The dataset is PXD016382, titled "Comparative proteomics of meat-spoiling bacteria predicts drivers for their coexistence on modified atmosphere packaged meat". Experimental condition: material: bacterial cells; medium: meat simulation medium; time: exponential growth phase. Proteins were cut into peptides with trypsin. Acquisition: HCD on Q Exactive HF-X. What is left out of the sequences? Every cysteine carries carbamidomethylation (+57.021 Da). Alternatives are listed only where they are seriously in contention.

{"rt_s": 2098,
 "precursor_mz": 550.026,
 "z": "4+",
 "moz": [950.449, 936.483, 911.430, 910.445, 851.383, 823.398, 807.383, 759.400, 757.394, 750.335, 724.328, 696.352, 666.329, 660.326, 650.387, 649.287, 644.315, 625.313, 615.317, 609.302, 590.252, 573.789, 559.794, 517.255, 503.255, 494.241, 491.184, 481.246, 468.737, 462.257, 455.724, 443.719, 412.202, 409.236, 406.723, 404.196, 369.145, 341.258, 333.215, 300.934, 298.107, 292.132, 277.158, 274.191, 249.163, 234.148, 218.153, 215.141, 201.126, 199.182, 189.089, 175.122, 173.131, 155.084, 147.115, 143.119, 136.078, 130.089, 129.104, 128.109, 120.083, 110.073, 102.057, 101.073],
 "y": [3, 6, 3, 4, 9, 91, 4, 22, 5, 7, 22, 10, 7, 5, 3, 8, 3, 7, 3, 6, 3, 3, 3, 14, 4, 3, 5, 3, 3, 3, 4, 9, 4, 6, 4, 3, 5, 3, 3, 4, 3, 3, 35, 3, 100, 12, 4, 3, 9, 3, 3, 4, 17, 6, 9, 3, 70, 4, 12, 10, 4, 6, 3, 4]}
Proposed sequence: VTPGVGAHTHEFITTGQDDSK (prob. 90%)
Molecular formula: C94H145N27O34; Share of listed intensity explained: 17%; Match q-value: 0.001; From protein: Diaminopimelate decarboxylase (lysA, A0A1D2KJ48); Position in protein: 156-176; Protein's organism: Brochothrix thermosphacta; Order not shown by the fragments: V1-T2, G4-I13, G16-D19
Labelled peaks:
* 147.115 = y1
* 234.148 = y2
* 649.287 = y6
* 750.335 = y7
* 851.383 = y8
* 950.449 = y18++
* 666.329 = y19+++
* 201.126 = b2
* 129.104 = y1-H2O
* 130.089 = y1-NH3
* 173.131 = a2
* 101.073 = Q immonium
* 102.057 = E immonium
* 110.073 = H immonium
* 120.083 = F immonium
Likely also present: YIVDM[+15.9949]EVSK, 2+, precursor 550.28. Ions: b2 277.158, y3 333.215, y5 609.302, y6 724.328, y7 823.398, y8 936.483